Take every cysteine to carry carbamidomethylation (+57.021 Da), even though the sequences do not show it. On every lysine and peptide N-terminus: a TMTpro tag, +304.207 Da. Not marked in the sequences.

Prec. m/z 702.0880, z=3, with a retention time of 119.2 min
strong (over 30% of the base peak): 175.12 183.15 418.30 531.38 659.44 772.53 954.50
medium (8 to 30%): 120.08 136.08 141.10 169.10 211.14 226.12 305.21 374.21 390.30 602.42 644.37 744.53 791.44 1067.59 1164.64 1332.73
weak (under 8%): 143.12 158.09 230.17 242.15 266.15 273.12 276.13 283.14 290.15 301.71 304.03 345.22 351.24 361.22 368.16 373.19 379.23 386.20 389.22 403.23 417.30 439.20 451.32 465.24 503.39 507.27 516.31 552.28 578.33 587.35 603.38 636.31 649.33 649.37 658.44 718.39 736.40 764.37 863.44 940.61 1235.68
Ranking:
* ILAGIPAPIYFGALIDR - 99%
Modified residues: only the fixed ones | Precursor error: +0.2 ppm | Explained intensity: 87% | Bonds covered: 16 of 16 | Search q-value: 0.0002 | Species: Rattus norvegicus | Observed mass: 2103.242 Da
Interpreted peaks:
175.12  y1
290.15  y2
403.23  y3
516.31  y4
587.35  y5
644.37  y6
791.44  y7
954.50  y8
1067.59  y9
1164.64  y10
1235.68  y11
1332.73  y12
418.30  b1
531.38  b2
602.42  b3
659.44  b4
772.53  b5
940.61  b7
158.09  y1-NH3
273.12  y2-NH3
386.20  y3-NH3
390.30  a1
503.39  a2
744.53  a5
141.10  internal-PA-CO
169.10  internal-PA
183.15  internal-IP-CO
211.14  internal-IP
242.15  internal-LAG
266.15  internal-PAP
276.13  internal-FGA
368.16  internal-YFG
374.21  internal-PIY
379.23  internal-IPAP
389.22  internal-FGAL
439.20  internal-YFGA
649.33  internal-PIYFGA
120.08  F immonium
136.08  Y immonium
305.21  tag ion

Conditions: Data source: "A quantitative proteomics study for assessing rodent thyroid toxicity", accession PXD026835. Derived from Rattus norvegicus. Recorded for this sample: strain: Wistar (RjHan:WI), male; material: liver; fraction: 1. The protease here was trypsin. Tandem mass spectra were obtained on Q Exactive HF by means of HCD fragmentation.